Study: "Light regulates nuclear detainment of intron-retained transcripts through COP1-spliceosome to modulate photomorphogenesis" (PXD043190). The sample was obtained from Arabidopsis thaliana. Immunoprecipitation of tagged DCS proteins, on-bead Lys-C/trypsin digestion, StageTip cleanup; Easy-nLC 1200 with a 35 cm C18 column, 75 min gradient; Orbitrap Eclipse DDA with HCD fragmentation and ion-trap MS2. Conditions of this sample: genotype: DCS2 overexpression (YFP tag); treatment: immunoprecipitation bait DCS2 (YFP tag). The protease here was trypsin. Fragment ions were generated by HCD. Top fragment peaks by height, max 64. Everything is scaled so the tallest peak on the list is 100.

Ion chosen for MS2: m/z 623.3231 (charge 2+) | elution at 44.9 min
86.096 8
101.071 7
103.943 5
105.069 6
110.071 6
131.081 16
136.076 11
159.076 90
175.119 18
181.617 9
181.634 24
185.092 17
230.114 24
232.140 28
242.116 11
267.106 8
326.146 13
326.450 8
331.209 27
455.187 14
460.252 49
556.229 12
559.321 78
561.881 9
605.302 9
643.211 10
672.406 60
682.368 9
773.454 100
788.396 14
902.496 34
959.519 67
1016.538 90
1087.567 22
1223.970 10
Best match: TGAGGETLVEVGR [0.99]
Elemental formula: C51H88N16O20
Calculated mass: 1244.6361 Da
Intensity explained: 80%
Bond coverage: 11 of 12
Protein match: Carbon catabolite repressor protein 4 homolog 1 (CCR4-1, Q8W0Z9)
Precursor neutral mass: 1244.632 Da
Stretches of unproven order: T1-G2
Peak annotations:
  86.096 L/I immonium
  131.081 a2+
  159.076 b2+
  175.119 y1+
  230.114 b3+
  232.140 y2+
  326.146 b5-H2O+
  331.209 y3+
  455.187 b6-H2O+
  460.252 y4+
  559.321 y5+
  672.406 y6+
  773.454 y7+
  902.496 y8+
  959.519 y9+
  1016.538 y10+
  1087.567 y11+